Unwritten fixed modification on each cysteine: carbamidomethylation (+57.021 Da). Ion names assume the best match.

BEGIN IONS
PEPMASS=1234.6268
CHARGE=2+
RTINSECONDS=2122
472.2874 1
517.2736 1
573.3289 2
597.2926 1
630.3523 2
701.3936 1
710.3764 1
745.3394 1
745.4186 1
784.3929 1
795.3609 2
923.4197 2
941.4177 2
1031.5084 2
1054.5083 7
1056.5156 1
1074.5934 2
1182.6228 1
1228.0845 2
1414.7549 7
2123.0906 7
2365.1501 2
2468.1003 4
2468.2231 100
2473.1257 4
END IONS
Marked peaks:
* 472.2874 = y4
* 573.3289 = y5
* 701.3936 = y6
* 795.3609 = b7-H2O
* 923.4197 = b8-H2O
* 941.4177 = b8
* 1054.5083 = b9
* 1074.5934 = y9
* 1414.7549 = y12
* 2468.2231 = precursor
Peptide call: ENTPEELQLPENPYLQTSPLR
Assignment confidence: probable
Mods: none
Calculated monoisotopic mass: 2467.2231 Da
Error: +6.5 ppm
Protein match: Cingulin-like protein 1 (Cgnl1, Q6AW69)
Taxon: Mus musculus
Observed mass: 2467.239 Da

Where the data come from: The sample is from Mus musculus. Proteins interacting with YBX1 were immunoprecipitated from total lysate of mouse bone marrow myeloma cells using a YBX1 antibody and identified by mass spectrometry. For digestion, trypsin was used. The peptide ions were fragmented by CID; the mass spectrometer was Q Exactive HF.